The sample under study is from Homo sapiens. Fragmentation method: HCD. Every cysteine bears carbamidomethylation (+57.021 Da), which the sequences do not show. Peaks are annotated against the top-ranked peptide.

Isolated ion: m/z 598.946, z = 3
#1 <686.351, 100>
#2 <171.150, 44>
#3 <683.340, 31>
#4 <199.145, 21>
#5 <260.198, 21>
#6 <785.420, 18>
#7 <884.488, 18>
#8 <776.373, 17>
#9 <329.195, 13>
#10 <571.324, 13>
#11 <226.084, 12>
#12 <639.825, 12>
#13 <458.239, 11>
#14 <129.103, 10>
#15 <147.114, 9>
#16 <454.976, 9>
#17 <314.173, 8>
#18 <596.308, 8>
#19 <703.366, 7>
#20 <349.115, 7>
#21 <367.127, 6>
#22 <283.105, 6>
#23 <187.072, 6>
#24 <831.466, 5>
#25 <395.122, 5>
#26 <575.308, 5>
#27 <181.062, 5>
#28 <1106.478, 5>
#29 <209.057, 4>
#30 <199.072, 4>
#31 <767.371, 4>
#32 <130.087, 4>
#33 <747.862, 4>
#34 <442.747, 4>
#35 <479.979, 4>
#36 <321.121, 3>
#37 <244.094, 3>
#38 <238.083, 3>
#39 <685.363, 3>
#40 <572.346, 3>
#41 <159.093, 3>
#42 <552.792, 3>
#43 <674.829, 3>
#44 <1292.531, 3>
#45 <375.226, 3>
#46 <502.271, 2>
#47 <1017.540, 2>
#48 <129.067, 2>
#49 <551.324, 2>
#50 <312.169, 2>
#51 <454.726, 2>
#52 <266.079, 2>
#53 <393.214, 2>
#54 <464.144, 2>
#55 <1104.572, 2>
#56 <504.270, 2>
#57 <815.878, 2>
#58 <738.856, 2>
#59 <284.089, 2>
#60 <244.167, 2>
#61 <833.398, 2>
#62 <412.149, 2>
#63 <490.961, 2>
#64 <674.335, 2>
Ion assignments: 159.093 -> Imm-W, 226.084 -> b(2)-H2O+, 244.094 -> b(2)+, 283.105 -> b(3)-H2O+, 284.089 -> b(3)-NH3+, 412.149 -> b(4)-H2O+, 552.792 -> y(9)++, 596.308 -> y(10)++, 639.825 -> y(11)++, 674.335 -> y(12)-H2O++, 674.829 -> y(12)-NH3++, 683.340 -> y(12)++, 703.366 -> y(6)+, 738.856 -> y(13)-H2O++, 747.862 -> y(13)++, 767.371 -> y(14)-H2O++, 776.373 -> y(14)++, 831.466 -> y(7)+, 833.398 -> y(15)++, 1017.540 -> y(8)+, 1104.572 -> y(9)+
Potential peptides:
1) ENGESSSSWKKQAEDI (near certain)
Mods: none; Calculated monoisotopic mass: 1793.8068 Da; Explained intensity: 25%; Cleavages seen: 10 of 15; Protein match: Calcium/calmodulin-dependent protein kinase type 1D (CAMK1D, Q8IU85); Taxon: Homo sapiens; Precursor neutral mass: 1793.816 Da